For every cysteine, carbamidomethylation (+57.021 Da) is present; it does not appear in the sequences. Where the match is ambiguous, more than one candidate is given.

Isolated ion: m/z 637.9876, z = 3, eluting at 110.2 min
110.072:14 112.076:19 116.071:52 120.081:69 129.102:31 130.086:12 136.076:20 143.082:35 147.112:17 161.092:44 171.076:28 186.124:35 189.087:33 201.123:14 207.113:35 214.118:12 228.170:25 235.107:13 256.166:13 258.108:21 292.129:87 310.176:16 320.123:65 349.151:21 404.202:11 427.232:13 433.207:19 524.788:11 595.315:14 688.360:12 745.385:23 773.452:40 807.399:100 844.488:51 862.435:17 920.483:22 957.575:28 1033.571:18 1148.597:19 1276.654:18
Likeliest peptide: STSFNVQDLLPDREYK [0.99]
Modifications: none; Chemical formula: C84H130N22O29; Backbone bonds with an ion: 11 of 15; From protein: Myosin light chain kinase, smooth muscle (Mylk, Q6PDN3); Protein positions: 1408-1423; Residues whose order the peaks leave open: S1-T2, S3-F4, P11-D12, R13-E14
Explained peaks:
120.081,immonium F
129.102,y1-H2O
130.086,y1-NH3
136.076,immonium Y
147.112,y1
161.092,a2
171.076,b2-H2O
186.124,internal NV-CO
189.087,b2
207.113,internal SF-CO
214.118,internal NV
235.107,internal SF
258.108,b3-H2O
310.176,y2
349.151,internal SFN
404.202,y6^2
595.315,y4
688.360,y11^2
745.385,y12^2
807.399,y6
862.435,y14^2
920.483,y7
1033.571,y8
1148.597,y9
1276.654,y10

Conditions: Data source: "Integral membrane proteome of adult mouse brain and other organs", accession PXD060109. Sampled organism(s): Mus musculus. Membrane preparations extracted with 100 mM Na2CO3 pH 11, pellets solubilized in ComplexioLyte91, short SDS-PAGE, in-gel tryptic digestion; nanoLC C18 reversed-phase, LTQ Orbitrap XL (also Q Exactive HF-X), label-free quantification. Sample conditions: genotype: wild type; material: bladder; extract: integral membrane fraction (carbonate-extracted); time: adult. Digestion enzyme: trypsin.